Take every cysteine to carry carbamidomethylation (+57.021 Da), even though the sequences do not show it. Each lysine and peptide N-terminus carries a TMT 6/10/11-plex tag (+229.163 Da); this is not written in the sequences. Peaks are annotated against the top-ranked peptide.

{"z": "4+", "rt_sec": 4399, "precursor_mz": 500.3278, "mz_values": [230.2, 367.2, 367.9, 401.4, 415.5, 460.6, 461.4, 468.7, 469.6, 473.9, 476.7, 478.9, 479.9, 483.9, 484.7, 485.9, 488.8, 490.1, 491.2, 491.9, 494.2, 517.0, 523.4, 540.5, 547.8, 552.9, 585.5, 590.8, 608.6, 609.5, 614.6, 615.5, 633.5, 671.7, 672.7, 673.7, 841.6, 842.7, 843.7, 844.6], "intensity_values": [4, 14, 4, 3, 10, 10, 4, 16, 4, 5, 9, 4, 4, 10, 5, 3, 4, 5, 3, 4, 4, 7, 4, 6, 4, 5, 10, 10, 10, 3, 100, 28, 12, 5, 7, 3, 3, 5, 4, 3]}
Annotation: 367.2: y2^2+ +KK, 460.6: y4^2+ +AD, 517.0: y5^2+ +I, 585.5: y6^2+ +H, 415.5: b3^2+ +LKE, 483.9: b4^2+ +H, 540.5: b5^2+ +I, 633.5: b7^2+ +AD
Candidate: LKEHIADKK (0.99)
Precursor error: +0.6 ppm; Cleavages seen: 4 of 8; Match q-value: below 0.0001; Protein match: Glycerol-3-phosphate acyltransferase 3 (GPAT3, Q53EU6); Position in protein: 286-294; Protein's organism: Homo sapiens; Order taken from the database: L1-E3, A6-D7

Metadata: Material from Homo sapiens was analysed. The proteins were cleaved with trypsin. The peptide ions were fragmented by CID; the mass spectrometer was Orbitrap Fusion. Fragment masses are of low resolution, good to about 0.5 m/z.